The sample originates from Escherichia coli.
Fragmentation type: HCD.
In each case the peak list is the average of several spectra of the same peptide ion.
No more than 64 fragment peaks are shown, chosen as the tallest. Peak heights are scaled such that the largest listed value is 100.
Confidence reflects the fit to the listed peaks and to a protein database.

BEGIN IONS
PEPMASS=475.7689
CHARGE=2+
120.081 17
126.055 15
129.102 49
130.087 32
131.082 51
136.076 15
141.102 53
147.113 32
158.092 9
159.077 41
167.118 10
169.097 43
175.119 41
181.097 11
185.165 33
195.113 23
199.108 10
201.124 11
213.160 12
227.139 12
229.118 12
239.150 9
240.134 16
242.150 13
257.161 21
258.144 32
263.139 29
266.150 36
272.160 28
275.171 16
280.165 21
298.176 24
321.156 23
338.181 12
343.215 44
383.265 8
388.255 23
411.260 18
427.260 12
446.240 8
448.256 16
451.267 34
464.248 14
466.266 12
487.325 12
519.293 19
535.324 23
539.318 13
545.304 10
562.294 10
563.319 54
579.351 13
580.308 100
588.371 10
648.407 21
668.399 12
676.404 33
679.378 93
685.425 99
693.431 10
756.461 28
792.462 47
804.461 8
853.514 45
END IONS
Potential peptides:
1) SALVEIYR (almost certain)
Modifications: none; Molecular formula: C43H71N11O13; Calculated mass: 949.5233 Da; Explained intensity: 30%; Backbone bonds with an ion: 6 of 7; Source protein: DNA-directed RNA polymerase subunit beta (rpoB, P0A8V2); Species: Escherichia coli; Order not fixed by the main ion series: S1-A2
Labelled peaks: 131.082: a(2) | 136.076: imm(Y) | 158.092: y(1)-NH3 | 159.077: b(2) | 175.119: y(1) | 272.160: b(3) | 321.156: y(2)-NH3 | 338.181: y(2) | 451.267: y(3) | 562.294: y(4)-H2O | 580.308: y(4) | 679.378: y(5) | 792.462: y(6)